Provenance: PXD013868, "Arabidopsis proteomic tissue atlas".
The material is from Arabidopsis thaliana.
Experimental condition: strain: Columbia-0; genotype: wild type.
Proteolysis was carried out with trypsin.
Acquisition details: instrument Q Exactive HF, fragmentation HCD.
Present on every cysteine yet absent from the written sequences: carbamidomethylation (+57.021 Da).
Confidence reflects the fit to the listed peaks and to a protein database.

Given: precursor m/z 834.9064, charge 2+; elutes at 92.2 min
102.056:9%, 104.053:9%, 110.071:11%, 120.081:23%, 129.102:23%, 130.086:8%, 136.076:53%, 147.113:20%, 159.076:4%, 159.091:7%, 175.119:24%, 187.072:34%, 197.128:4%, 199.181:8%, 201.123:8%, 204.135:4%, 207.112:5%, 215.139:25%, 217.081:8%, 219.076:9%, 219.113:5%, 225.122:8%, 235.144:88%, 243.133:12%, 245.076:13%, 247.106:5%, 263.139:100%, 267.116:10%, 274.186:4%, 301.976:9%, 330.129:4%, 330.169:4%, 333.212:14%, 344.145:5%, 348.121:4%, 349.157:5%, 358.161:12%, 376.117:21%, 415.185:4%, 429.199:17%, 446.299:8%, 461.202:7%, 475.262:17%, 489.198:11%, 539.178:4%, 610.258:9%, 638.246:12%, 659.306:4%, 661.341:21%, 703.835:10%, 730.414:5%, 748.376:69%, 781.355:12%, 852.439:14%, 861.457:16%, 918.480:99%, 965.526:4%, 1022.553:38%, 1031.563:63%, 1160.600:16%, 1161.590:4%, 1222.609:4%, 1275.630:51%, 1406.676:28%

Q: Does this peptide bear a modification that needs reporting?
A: Yes (deamidation on N4).

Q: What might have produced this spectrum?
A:
1. VYMN(deam)EIGISWSNVR [99%]

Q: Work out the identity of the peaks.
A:
102.056	imm. E
104.053	imm. M
136.076	imm. Y
159.091	imm. W
175.119	y1
201.123	int(IS)
215.139	int(EI-28)
217.081	int(N(deam)E-28)
225.122	int(EI-18)
235.144	a2
243.133	int(EI)
245.076	int(N(deam)E)
263.139	b2
274.186	y2
358.161	int(N(deam)EI)
376.117	int(MN(deam)E)
415.185	int(N(deam)EIG)
475.262	y4
489.198	int(MN(deam)EI)
539.178	int(YMN(deam)E)
610.258	a5
638.246	b5
661.341	y5
703.835	y12(2+)
748.376	y6
861.457	y7
918.480	y8
1031.563	y9
1160.600	y10
1275.630	y11
1406.676	y12